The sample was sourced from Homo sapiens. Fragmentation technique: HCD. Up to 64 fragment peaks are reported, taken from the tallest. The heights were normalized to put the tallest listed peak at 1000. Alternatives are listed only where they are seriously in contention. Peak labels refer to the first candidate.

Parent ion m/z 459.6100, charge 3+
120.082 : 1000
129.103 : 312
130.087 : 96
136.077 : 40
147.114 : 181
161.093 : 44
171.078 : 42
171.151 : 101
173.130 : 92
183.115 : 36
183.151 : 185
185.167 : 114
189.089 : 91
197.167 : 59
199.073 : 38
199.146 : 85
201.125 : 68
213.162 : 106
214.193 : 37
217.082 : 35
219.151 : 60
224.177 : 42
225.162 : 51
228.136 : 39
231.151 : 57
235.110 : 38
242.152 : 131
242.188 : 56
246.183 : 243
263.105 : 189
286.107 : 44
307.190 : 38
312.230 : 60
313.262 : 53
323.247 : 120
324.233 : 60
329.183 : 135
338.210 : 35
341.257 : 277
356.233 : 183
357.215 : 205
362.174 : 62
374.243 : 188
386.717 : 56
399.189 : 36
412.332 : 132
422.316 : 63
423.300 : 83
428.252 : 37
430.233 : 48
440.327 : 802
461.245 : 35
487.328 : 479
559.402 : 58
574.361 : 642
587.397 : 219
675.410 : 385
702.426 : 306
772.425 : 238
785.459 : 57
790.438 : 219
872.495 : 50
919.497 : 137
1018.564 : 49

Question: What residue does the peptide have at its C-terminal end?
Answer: Lysine (K).

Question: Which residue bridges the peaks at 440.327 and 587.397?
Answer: They sit 147.070 apart, and that matches phenylalanine (F) (residue mass 147.068).

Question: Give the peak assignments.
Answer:
  147.114 y1+
  246.183 y2+
  374.243 y3+
  487.328 y4+
  574.361 y5+
  675.410 y6+
  338.210 y6++
  790.438 y7+
  242.188 b2+
  341.257 b3+
  440.327 b4+
  587.397 b5+
  702.426 b6+
  129.103 y1-H2O+
  130.087 y1-NH3+
  356.233 y3-H2O+
  357.215 y3-NH3+
  772.425 y7-H2O+
  386.717 y7-H2O++
  919.497 y8-H2O+
  1018.564 y9-H2O+
  224.177 b2-H2O+
  225.162 b2-NH3+
  323.247 b3-H2O+
  324.233 b3-NH3+
  422.316 b4-H2O+
  423.300 b4-NH3+
  785.459 b7-H2O+
  872.495 b8-H2O+
  214.193 a2+
  313.262 a3+
  412.332 a4+
  559.402 a5+
  161.093 TS-CO internal
  171.078 TS-H2O internal
  171.151 VV-CO internal
  173.130 SL-CO internal
  183.115 SL-H2O internal
  185.167 LV-CO internal
  189.089 TS internal
  199.073 DT-H2O internal
  199.146 VV internal
  201.125 SL internal
  213.162 LV internal
  217.082 DT internal
  228.136 QV internal
  235.110 FD-CO internal
  242.152 LQ internal
  263.105 FD internal
  312.230 LVV internal
  329.183 SLQ internal
  362.174 VFD internal
  428.252 SLQV internal
  430.233 TSLQ internal
  461.245 VVFD internal
  120.082 imm(F)

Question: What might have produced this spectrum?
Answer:
1. KLVVFDTSLQVK (90%)

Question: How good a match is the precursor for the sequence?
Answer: The calculated m/z comes out at 459.6098, for an error of +0.5 ppm.

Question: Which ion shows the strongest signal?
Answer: The ion imm(F) accounts for m/z 120.082: the immonium ion of phenylalanine.

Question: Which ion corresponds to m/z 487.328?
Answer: That's y4+ at m/z 487.328, in other words the last 4 residues (LQVK), charge 1+.